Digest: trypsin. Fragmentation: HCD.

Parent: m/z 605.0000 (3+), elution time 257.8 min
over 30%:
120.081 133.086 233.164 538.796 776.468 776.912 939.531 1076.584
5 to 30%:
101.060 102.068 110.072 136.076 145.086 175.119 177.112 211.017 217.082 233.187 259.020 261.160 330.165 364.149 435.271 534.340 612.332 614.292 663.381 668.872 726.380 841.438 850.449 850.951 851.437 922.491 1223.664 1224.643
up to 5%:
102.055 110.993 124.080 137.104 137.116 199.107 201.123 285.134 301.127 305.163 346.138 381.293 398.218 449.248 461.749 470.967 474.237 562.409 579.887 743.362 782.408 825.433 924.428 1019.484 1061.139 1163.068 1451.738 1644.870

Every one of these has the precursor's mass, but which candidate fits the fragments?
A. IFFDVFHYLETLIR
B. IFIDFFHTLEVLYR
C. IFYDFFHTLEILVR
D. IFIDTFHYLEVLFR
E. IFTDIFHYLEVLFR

IFTDIFHYLEVLFR, choice E.

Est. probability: 90%
Assigned peaks: 175.119 = y_1, 435.271 = y_3, 534.340 = y_4, 663.381 = y_5, 776.468 = y_6, 939.531 = y_7, 1076.584 = y_8, 538.796 = y_8++, 1223.664 = y_9, 612.332 = y_9++, 668.872 = y_10++, 726.380 = y_11++, 776.912 = y_12++, 850.449 = y_13++, 261.160 = b_2, 305.163 = y_2-NH3, 841.438 = y_13-H2O++, 233.164 = a_2, 217.082 = int(TD), 285.134 = int(FH), 301.127 = int(HY), 330.165 = int(TDI), 346.138 = int(FTD-H2O), 364.149 = int(FTD), 398.218 = int(IFH), 102.055 = E immonium, 110.072 = H immonium, 120.081 = F immonium, 136.076 = Y immonium, 850.951 = y_13++ iso1